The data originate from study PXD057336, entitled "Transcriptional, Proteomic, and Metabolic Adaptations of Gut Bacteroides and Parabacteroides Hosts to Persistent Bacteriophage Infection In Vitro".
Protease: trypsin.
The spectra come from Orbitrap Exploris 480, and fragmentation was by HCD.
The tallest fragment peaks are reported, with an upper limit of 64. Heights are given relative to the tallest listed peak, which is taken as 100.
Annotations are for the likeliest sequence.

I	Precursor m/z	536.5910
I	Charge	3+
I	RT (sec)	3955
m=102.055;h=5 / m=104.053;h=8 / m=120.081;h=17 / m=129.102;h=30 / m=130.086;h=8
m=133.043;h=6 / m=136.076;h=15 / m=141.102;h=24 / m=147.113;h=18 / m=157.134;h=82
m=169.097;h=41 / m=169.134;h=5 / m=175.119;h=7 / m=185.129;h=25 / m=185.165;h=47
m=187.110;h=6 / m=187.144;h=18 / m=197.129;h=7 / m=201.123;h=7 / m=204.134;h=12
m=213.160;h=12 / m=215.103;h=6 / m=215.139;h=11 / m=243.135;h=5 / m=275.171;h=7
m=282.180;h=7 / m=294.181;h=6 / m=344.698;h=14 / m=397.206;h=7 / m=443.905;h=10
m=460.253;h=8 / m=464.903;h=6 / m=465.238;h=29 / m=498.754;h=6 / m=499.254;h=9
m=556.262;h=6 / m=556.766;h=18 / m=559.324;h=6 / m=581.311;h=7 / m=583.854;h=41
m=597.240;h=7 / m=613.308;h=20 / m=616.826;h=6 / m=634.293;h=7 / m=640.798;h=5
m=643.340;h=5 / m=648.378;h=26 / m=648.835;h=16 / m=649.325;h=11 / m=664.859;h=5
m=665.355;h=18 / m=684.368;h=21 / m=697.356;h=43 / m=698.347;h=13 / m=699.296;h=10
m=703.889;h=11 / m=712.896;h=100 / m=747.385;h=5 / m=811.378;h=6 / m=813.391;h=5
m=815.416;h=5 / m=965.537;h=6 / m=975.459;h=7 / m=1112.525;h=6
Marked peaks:
104.053,immonium M
120.081,immonium F
129.102,y(1)-H2O
130.086,y(1)-NH3
133.043,immonium C(cam)
147.113,y(1)
187.110,a(2)
215.103,b(2)
640.798,y(11)++
684.368,y(6)
815.416,y(7)
First choice: VDLTGFC(cam)MPTTHTK
Match probability: 90%
PTMs: carbamidomethylation on C7
Elemental formula: C69H110N18O22S2
Calculated mass: 1606.7483 Da
Precursor mass error: +1.8 ppm
Backbone bonds with an ion: 5 of 13
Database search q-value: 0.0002
Order not shown by the fragments: V1-D2, T4-C7, P9-T13